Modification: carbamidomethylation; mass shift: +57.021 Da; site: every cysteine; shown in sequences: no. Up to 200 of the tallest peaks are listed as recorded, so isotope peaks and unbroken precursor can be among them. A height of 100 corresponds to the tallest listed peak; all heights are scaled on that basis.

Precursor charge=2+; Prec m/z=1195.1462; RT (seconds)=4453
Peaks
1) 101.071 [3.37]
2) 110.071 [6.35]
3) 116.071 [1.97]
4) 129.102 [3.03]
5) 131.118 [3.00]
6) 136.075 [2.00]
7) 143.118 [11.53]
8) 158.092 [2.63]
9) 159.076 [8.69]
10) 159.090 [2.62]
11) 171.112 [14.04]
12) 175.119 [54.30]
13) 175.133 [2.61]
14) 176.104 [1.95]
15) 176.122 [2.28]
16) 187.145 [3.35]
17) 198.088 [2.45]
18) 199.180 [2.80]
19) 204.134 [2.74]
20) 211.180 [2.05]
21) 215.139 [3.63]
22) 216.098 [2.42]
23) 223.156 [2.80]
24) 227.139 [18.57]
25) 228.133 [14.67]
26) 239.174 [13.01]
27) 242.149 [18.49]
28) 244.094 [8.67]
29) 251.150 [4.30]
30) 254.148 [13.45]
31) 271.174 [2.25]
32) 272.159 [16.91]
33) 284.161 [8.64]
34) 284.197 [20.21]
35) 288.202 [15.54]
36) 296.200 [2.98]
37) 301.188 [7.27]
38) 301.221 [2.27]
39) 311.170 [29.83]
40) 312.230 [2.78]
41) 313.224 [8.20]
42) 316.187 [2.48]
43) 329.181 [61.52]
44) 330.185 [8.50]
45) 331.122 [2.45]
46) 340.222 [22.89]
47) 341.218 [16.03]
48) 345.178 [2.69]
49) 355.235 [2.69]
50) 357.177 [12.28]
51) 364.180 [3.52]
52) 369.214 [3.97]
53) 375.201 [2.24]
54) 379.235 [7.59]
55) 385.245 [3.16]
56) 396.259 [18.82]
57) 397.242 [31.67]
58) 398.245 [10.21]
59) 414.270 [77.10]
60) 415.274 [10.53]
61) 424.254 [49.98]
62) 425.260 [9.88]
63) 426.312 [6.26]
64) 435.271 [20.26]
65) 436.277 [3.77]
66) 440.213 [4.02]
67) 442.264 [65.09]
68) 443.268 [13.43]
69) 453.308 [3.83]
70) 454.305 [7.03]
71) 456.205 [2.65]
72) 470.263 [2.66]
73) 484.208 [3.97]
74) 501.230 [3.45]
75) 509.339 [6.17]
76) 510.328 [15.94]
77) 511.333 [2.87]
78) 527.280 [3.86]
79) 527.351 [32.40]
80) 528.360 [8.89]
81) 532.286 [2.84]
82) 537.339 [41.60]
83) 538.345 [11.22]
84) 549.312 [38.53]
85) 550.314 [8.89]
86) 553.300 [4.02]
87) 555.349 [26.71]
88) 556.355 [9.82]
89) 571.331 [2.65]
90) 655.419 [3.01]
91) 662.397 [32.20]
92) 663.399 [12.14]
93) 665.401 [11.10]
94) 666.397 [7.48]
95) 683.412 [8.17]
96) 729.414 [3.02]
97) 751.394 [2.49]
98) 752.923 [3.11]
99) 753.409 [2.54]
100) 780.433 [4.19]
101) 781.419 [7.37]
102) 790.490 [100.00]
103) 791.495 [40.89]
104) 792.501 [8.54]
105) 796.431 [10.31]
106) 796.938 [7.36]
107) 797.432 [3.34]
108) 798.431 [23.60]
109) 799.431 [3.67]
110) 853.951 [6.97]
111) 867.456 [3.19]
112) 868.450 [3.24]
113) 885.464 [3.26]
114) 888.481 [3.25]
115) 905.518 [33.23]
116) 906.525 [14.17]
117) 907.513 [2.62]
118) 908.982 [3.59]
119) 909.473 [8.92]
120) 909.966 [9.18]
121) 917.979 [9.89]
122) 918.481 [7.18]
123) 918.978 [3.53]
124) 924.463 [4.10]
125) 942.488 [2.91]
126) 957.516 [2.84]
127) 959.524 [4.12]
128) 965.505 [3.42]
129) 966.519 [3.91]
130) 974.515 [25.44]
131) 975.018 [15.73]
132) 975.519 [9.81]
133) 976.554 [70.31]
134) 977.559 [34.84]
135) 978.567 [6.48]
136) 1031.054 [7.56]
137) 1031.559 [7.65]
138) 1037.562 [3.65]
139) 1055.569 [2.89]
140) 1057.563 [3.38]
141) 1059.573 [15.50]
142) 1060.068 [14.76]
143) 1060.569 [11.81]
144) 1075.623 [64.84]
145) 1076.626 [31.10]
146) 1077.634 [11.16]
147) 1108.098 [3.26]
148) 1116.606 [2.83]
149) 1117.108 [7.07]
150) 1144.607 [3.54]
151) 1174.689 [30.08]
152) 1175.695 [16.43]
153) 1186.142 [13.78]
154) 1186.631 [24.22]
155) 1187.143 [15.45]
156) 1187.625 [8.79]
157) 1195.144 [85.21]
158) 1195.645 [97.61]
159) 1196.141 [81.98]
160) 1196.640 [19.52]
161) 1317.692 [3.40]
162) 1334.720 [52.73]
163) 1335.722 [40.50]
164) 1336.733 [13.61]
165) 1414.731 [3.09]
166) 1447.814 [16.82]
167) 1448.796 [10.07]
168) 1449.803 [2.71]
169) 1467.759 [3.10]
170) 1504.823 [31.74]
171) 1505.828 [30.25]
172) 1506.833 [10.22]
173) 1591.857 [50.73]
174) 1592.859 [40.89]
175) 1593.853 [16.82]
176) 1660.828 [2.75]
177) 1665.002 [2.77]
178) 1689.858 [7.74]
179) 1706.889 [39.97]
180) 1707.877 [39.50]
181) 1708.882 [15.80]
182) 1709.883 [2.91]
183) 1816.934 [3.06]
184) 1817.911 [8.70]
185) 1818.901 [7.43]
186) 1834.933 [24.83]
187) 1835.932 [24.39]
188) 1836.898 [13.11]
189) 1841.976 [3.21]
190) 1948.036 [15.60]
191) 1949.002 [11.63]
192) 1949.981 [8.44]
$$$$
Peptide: TGLGLLQDSGLCVVADKLNFIR (firm)
Chemical formula: C105H177N29O32S
Monoisotopic mass: 2388.2835 Da
Matched intensity: 81%
Cleavages seen: 20 of 21
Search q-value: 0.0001
Protein match: DNA-directed RNA polymerase I subunit RPA2 (POLR1B, Q9H9Y6)
Organism: Homo sapiens
Residues the ladder does not order: T1-G2
Annotated peaks: y1 = 175.12; y2 = 288.20; y3 = 435.27; y4 = 549.31; y5 = 662.40; y6 = 790.49; y7 = 905.52; y8 = 976.55; y9 = 1075.62; y10 = 1174.69; y11 = 1334.72; y12 = 1447.81; y13 = 1504.82; y13²⁺ = 752.92; y14 = 1591.86; y14²⁺ = 796.43; y15 = 1706.89; y15²⁺ = 853.95; y16 = 1834.93; y16²⁺ = 917.98; y17 = 1948.04; y17²⁺ = 974.52; y18²⁺ = 1031.05; y19²⁺ = 1059.57; b2 = 159.08; b3 = 272.16; b4 = 329.18; b5 = 442.26; b6 = 555.35; b7 = 683.41; b8 = 798.43; b9 = 885.46; b10 = 942.49; b11 = 1055.57; b21²⁺ = 1108.10; y1-NH3 = 158.09; y2-NH3 = 271.17; y4-NH3 = 532.29; y8-NH3 = 959.52; y11-NH3 = 1317.69; y15-NH3 = 1689.86; y16-H2O = 1816.93; y16-NH3 = 1817.91; y17-H2O²⁺ = 965.51; b3-H2O = 254.15; b4-H2O = 311.17; b5-H2O = 424.25; b6-H2O = 537.34; b7-H2O = 665.40; b9-H2O = 867.46; b11-H2O = 1037.56; b15-NH3 = 1467.76; a4 = 301.19; a5 = 414.27; a6 = 527.35; precursor-H2O²⁺ = 1186.14; precursor-NH3²⁺ = 1186.63; precursor²⁺ = 1195.14; int. GL-CO = 143.12; int. GL = 171.11; int. QD-CO = 216.10; int. LN = 228.13; int. LQ = 242.15; int. QD = 244.09; int. LGL = 284.20; int. QDS = 331.12; int. GLGL = 341.22; int. LLQ = 355.24; int. LQD = 357.18; int. LNF = 375.20; imm Q = 101.07; y1+i = 176.12; b4+i = 330.19; a5+i = 415.27; b5-H2O+i = 425.26; y3+i = 436.28; b5+i = 443.27; b6-H2O+i = 538.35; y4+i = 550.31; b6+i = 556.36; y5+i = 663.40; y6+i = 791.50; y6+2i = 792.50; y14²⁺+i = 796.94; b8+i = 799.43; y7+i = 906.53; y16²⁺+i = 918.48; y16²⁺+2i = 918.98; y17²⁺+i = 975.02; y17²⁺+2i = 975.52; y8+i = 977.56; y8+2i = 978.57; y18²⁺+i = 1031.56; y19²⁺+i = 1060.07; y19²⁺+2i = 1060.57; y9+i = 1076.63; y9+2i = 1077.63; y10+i = 1175.70; precursor²⁺+i = 1195.65; precursor²⁺+2i = 1196.14; precursor²⁺+3i = 1196.64; y11+i = 1335.72; y11+2i = 1336.73; y13+i = 1505.83; y13+2i = 1506.83; y14+i = 1592.86; y14+2i = 1593.85; y16-NH3+i = 1818.90; y16+i = 1835.93

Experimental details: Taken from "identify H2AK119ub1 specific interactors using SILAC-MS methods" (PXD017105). Species: Homo sapiens. Recorded for this sample: strain: HEK293T; material: nuclear extract pull-down; extract: mononucleosome pull-down, in-gel digest; bait: H2AK119ub1 mononucleosome and unmodified H2A mononucleosome mixed. Enzyme used for proteolysis: trypsin. Mass spectrometer: Q Exactive. Fragmentation method: HCD.